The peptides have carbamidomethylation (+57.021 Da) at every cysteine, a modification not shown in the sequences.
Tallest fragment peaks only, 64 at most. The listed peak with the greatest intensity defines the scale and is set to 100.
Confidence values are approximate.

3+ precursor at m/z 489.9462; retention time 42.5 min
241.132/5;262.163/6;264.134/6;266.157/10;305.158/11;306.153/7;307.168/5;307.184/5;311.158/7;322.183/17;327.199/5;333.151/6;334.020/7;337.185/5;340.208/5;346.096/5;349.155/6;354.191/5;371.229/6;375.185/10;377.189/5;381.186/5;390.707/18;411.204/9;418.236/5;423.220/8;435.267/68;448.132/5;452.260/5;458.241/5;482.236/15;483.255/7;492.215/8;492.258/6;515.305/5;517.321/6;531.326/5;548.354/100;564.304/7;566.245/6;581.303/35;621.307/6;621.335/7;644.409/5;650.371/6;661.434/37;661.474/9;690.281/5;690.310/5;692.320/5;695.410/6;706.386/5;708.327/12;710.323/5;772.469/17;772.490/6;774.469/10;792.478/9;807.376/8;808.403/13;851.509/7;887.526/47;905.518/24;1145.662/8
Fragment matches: 322.18 (y2) | 435.27 (y3) | 548.35 (y4) | 661.43 (y5) | 887.53 (y7) | 452.26 (b4) | 581.30 (b5) | 305.16 (y2-NH3) | 418.24 (y3-NH3) | 531.33 (y4-NH3) | 644.41 (y5-NH3) | 772.47 (y6-H2O) | 306.15 (b3-H2O) | 266.16 (internal HK)
Rank 1: VSHKEPEILIFR (confidence 0.99)
Formula: C68H110N18O18; Theoretical neutral mass: 1466.8245 Da; Precursor mass error: -5.3 ppm; Explained intensity: 50%; Bond coverage: 6 of 11

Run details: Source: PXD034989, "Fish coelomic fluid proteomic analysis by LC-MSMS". Proteolytic enzyme: trypsin. The instrument was timsTOF Pro.